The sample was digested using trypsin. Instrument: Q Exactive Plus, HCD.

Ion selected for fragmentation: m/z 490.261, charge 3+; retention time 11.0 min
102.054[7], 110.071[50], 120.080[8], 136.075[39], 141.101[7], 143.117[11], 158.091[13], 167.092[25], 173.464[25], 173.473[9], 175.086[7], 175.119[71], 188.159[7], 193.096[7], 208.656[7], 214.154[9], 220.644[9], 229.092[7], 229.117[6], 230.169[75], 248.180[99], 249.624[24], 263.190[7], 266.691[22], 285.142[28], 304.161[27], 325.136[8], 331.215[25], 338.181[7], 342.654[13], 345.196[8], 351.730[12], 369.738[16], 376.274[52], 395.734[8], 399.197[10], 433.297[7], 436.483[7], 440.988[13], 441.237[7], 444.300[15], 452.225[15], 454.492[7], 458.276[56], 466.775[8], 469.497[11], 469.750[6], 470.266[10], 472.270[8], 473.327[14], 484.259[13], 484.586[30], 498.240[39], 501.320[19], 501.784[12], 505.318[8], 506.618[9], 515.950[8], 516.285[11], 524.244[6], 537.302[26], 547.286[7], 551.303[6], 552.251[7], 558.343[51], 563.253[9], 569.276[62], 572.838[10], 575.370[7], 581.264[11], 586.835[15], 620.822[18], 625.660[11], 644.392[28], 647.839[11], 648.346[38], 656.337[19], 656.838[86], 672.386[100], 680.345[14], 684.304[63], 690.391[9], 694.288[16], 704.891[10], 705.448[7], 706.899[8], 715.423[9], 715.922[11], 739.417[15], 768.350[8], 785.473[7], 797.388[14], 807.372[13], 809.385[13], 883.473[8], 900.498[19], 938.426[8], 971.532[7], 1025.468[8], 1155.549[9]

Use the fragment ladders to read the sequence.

Neutral precursor mass: 1467.761 Da, from m/z 490.261 at charge 3+.

y ions, from the C-terminus, starting at water plus a proton (19.018):
y1 175.119: +156.101 = R
y2 304.161: +129.042 = E
y3 498.240: +194.079 = H(+57.02)
y4 569.276: +71.036 = A
y5 684.304: +115.028 = D
y6 797.388: +113.084 = L/I
y? 1025.468: +228.080 = a mass that would fit M + P, or N + N
End of the y ladder to MH+: 443.30 = a mass that would fit L/I + T, after taking off the terminal +229.16

Series: b; read from: N-terminus; start: a proton (1.007):
b1 331.215: +330.208 = T with the terminal +229.16
b2 444.300: +113.085 = L/I
b3 501.320: +57.020 = G
b4 558.343: +57.023 = G
b5 672.386: +114.043 = N
b6 785.473: +113.087 = L/I
b7 900.498: +115.025 = D
b8 971.532: +71.034 = A
Mass difference, last b ion to MH+ minus H2O: 479.23 = an unassigned stretch

Calculated mass 1467.763 Da; matched peptide (+229.16)-TIGGNLDAH(+57.02)ER. Caveat: nothing in these steps tells L from I.

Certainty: 0.90
Ions assigned:
102.054,Imm-E
110.071,Imm-H
158.091,y1-NH3
175.119,y1
229.092,int GGN
230.169,tag ion
249.624,y3++
285.142,y4++
304.161,y2
331.215,b1
342.654,y5++
399.197,y6++
444.300,b2
473.327,a3
484.259,precursor-H2O+++
484.586,precursor-NH3+++
498.240,y3
501.320,b3
552.251,y4-NH3
558.343,b4
569.276,y4
644.392,a5
672.386,b5
684.304,y5
785.473,b6
797.388,y6
883.473,b7-NH3
900.498,b7
971.532,b8
1025.468,y9